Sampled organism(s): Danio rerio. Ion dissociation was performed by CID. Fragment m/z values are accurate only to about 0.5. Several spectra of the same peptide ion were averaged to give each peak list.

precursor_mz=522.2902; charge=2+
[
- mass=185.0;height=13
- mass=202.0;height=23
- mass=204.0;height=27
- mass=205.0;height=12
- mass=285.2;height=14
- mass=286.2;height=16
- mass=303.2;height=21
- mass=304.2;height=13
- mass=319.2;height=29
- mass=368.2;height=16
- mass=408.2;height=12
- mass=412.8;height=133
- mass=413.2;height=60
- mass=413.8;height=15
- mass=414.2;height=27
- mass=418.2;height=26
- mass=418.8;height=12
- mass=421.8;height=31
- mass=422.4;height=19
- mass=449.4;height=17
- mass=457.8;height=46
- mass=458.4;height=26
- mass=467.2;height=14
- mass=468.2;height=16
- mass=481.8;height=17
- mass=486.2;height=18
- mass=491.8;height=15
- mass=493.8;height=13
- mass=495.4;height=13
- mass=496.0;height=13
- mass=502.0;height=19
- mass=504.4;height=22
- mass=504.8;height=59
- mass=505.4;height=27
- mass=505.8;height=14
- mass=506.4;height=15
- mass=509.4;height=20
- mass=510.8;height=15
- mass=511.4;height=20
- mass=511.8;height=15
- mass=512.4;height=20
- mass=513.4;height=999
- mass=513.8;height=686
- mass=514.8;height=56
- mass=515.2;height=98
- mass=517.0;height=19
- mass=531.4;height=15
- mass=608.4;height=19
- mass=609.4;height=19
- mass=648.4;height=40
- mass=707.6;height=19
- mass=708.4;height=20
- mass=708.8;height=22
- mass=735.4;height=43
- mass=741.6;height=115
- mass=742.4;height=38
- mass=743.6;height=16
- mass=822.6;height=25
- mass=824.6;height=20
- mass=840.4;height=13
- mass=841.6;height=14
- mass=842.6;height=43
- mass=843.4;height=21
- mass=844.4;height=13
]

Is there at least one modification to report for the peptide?
No, none.

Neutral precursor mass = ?
Neutral mass = 2 × (m/z − 1.00728) = 1042.566 Da.

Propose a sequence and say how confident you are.
SNTPIIVDGK
Certainty: 0.99

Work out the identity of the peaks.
{"y2": 204.0, "y3": 319.2, "y4": 418.2, "y7": 741.6, "y8": 842.6, "y8^2+": 421.8, "b2": 202.0, "b3": 303.2, "y8-H2O^2+": 412.8, "b7-NH3": 708.4, "b8-H2O": 822.6, "y7 isotope": 742.4, "y8 isotope": 843.4}